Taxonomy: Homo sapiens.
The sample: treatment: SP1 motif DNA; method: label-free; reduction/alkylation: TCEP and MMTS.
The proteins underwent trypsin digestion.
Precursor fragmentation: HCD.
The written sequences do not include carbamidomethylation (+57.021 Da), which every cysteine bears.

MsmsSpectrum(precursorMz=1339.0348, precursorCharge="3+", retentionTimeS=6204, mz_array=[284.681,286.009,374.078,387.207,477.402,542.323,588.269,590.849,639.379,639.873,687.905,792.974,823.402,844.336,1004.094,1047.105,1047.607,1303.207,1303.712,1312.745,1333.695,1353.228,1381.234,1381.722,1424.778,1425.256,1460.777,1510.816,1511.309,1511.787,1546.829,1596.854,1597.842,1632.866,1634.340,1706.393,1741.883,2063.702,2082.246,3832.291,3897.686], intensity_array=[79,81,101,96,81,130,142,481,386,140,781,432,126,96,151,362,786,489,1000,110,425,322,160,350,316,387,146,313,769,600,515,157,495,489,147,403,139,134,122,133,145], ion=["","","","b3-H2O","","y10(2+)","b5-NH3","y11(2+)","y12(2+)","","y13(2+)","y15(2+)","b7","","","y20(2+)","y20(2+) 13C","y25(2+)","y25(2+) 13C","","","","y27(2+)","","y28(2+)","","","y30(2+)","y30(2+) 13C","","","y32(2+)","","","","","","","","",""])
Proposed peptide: QYLEAFATATASGVPNGEDSPPQVPLPPPPPPPPRPVAR (good)
Elemental formula: C183H280N48O54 | Calculated monoisotopic mass: 4014.0640 Da | Matched intensity: 54% | Species: Homo sapiens | Order not shown by the fragments: Q1-A7, T8-A9, T10-A11, G13-V14, P15-D19, S20-V24, P25-L26, P30-R39